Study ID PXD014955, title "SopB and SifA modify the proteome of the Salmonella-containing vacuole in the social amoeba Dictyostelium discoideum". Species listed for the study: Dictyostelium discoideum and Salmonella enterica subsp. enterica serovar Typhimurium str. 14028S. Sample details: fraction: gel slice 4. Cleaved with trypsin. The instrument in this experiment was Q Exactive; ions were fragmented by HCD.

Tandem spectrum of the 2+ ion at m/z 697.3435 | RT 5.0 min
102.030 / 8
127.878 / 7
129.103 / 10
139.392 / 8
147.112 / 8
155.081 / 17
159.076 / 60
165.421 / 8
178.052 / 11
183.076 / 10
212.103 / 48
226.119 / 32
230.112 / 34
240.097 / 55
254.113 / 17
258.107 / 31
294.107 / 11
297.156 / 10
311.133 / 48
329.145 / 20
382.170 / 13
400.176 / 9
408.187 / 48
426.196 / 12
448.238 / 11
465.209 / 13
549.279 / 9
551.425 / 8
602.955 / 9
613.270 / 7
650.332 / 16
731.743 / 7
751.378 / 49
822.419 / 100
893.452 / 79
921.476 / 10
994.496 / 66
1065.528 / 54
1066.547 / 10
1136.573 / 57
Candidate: E[Carbamidomethyl]AAATAATTTTAEK
Chance of being right: 65%
Also possible: nothing close
Measured neutral mass: 1392.672 Da
Ion assignments: [(129.103, "y1-H2O"), (147.112, "y1"), (159.076, "a1"), (230.112, "a2"), (240.097, "b2-H2O"), (258.107, "b2"), (311.133, "b3-H2O"), (329.145, "b3"), (382.170, "b4-H2O"), (400.176, "b4"), (448.238, "y4"), (549.279, "y5"), (650.332, "y6"), (751.378, "y7"), (822.419, "y8"), (893.452, "y9"), (994.496, "y10"), (1065.528, "y11"), (1136.573, "y12")]